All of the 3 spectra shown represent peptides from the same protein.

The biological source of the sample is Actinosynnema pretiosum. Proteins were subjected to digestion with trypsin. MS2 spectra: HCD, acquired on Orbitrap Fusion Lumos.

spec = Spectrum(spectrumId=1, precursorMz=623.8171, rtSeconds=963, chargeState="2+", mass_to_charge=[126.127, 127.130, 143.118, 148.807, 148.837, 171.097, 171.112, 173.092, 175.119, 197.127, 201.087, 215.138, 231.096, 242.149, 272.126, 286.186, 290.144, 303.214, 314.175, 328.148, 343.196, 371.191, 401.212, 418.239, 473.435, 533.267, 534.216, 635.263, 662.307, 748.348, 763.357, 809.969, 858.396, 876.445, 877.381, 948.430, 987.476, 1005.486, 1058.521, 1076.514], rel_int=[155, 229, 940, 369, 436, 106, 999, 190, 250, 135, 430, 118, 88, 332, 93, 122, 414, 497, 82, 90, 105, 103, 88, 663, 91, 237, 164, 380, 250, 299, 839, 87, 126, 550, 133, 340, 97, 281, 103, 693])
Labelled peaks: y2 303.214; y3 418.239; y4 533.267; y5 662.307; y6 763.357; y7 876.445; y8 1005.486; y9 1076.514; b2 171.112; b3 242.149; b4 371.191; y2-NH3 286.186; y3-NH3 401.212; y8-H2O 987.476; y9-H2O 1058.521; a2 143.118; a4 343.196; internal-AE-CO 173.092; internal-LT-H2O 197.127; internal-AE 201.087; internal-LT 215.138; internal-TE 231.096
First choice: AVAELTEDDRK
Match probability: 0.99

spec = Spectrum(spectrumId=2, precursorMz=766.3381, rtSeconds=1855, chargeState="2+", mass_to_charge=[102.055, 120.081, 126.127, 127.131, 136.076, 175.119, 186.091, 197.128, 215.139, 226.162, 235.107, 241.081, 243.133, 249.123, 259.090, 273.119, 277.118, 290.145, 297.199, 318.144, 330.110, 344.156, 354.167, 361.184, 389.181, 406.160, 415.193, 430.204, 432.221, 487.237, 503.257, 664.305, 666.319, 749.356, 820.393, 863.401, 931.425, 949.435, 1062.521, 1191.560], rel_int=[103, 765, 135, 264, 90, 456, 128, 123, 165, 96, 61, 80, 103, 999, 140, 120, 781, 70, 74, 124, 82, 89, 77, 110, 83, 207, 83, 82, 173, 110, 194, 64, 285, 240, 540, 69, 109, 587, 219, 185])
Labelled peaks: y1 175.119; y2 290.145; y3 361.184; y4 432.221; y5 503.257; y6 666.319; b2 277.118; b3 406.160; y2-NH3 273.119; y3-NH3 344.156; y4-NH3 415.193; y7-CH4SO 749.356; y8-CH4SO 820.393; y9-CH4SO 949.435; y10-CH4SO 1062.521; y11-CH4SO 1191.560; a2 249.123; internal-EI-CO 215.139; internal-YA 235.107; internal-EE-H2O 241.081; internal-EI 243.133; internal-EE 259.090; imm. E 102.055; imm. F 120.081; imm. Y 136.076
First choice: FEEIEAM(+15.99)YAAADR
Match probability: 0.99

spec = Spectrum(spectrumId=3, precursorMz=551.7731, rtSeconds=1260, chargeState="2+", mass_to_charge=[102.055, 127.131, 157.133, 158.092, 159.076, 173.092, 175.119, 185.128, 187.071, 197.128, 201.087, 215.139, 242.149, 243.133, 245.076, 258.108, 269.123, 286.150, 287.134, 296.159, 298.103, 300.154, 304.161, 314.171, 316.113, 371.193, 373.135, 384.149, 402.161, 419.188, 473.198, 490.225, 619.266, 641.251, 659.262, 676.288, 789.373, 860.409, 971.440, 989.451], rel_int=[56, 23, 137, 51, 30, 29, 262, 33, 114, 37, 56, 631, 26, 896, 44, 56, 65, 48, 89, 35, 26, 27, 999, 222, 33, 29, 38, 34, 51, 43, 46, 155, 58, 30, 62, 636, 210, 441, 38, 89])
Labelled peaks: y1 175.119; y2 304.161; y3 419.188; y4 490.225; y5 619.266; y6 676.288; y7 789.373; y8 860.409; y9 989.451; b2 243.133; b3 314.171; y1-NH3 158.092; y2-H2O 286.150; y2-NH3 287.134; y3-NH3 402.161; y4-NH3 473.198; y6-NH3 659.262; y9-H2O 971.440; b3-H2O 296.159; a2 215.139; internal-AI-CO 157.133; internal-GE-CO 159.076; internal-EA-CO 173.092; internal-AI 185.128; internal-GE 187.071; internal-EA 201.087; internal-AIG 242.149; internal-DE 245.076; internal-GEA 258.108; internal-EAD-H2O 298.103; internal-IGE 300.154; internal-EAD 316.113; internal-EAIG 371.193; internal-GEAD 373.135; imm. E 102.055
First choice: LEAIGEADER
Match probability: 0.99

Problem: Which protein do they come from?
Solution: Pyruvate carboxylase (KCV87_26065, A0AA45R2K7).

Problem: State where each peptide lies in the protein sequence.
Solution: FEEIEAMYAAADR (847-859), AVAELTEDDRK (936-946), LEAIGEADER (1010-1019).

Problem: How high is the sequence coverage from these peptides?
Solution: The coverage comes to 34 of 1125 residues, or 3%.